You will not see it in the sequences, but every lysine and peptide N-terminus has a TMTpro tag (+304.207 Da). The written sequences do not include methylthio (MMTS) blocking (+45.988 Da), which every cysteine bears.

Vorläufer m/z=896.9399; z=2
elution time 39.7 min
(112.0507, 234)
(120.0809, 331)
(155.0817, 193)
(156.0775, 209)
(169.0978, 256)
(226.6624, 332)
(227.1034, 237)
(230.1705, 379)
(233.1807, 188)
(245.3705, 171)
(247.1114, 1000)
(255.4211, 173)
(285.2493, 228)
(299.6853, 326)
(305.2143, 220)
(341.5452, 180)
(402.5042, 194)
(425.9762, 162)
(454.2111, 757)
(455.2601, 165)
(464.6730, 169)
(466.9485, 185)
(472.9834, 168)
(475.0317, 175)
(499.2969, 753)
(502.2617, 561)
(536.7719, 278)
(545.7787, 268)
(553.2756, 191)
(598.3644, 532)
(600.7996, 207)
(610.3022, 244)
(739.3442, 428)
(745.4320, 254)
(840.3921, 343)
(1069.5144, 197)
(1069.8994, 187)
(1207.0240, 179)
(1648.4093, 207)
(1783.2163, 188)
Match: GHVFEESQVAGTPM, probability 0.75
Precursor neutral mass: 1791.865 Da
Identified fragments:
120.0809	immonium F
247.1114	y2
305.2143	whole tag
499.2969	b2
536.7719	b7-H2O++
545.7787	b7++
598.3644	b3
600.7996	b8-H2O++
745.4320	b4

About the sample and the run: The sample was taken from Homo sapiens. Conditions of this sample: strain: LNCaP; material: nuclear lysate. The protease used was trypsin. Acquisition: HCD on Orbitrap Exploris 480.